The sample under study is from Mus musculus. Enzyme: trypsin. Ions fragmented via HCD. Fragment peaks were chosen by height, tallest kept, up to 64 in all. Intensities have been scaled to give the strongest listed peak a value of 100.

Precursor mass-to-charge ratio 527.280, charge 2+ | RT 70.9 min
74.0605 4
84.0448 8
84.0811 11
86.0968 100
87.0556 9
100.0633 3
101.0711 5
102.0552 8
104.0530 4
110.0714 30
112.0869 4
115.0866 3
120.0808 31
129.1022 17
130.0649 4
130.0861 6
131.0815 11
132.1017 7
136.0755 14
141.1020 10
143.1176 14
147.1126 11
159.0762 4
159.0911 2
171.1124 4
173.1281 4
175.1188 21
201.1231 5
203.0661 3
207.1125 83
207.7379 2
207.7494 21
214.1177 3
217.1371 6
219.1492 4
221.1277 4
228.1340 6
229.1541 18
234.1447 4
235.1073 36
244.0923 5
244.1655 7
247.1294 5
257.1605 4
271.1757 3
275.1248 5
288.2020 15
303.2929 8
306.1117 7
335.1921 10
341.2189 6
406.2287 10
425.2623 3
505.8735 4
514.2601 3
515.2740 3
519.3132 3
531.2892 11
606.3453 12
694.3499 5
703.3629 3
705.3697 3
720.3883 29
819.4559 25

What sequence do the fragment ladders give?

Neutral precursor mass: 1052.545 Da, from m/z 527.280 at charge 2+.

y series, C-terminal residue first, counted from water plus a proton (19.018):
y1 147.1126: +128.0948 = K
y2 234.1447: +87.0321 = S
y3 335.1921: +101.0474 = T
y4 406.2287: +71.0366 = A
y5 519.3132: +113.0845 = L/I
y6 606.3453: +87.0321 = S
y7 720.3883: +114.0430 = N
y8 819.4559: +99.0676 = V
From the last y ion up to MH+: 234.10 = a gap that could be A + Y, or F + S, or H + P

What the steps support is [234.10]VNSLATSK; they leave the rest open. Mass does not tell L from I, so L stands for either.

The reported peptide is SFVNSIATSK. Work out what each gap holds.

- SF: calculated 234.100, observed 234.10
Total: 1052.550 Da calculated, 1052.545 Da from the precursor.

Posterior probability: 0.99
Identified fragments: 147.1126: y1 +K | 234.1447: y2 +S | 335.1921: y3 +T | 406.2287: y4 +A | 519.3132: y5 +I | 606.3453: y6 +S | 720.3883: y7 +N | 819.4559: y8 +V | 235.1073: b2 +SF | 129.1022: y1-H2O | 130.0861: y1-NH3 | 703.3629: y7-NH3 | 207.1125: a2 | 173.1281: int(SI-CO) | 201.1231: int(SI) | 214.1177: int(VN) | 74.0605: T immonium | 84.0811: K-NH3 immonium | 86.0968: L/I immonium | 87.0556: N immonium | 120.0808: F immonium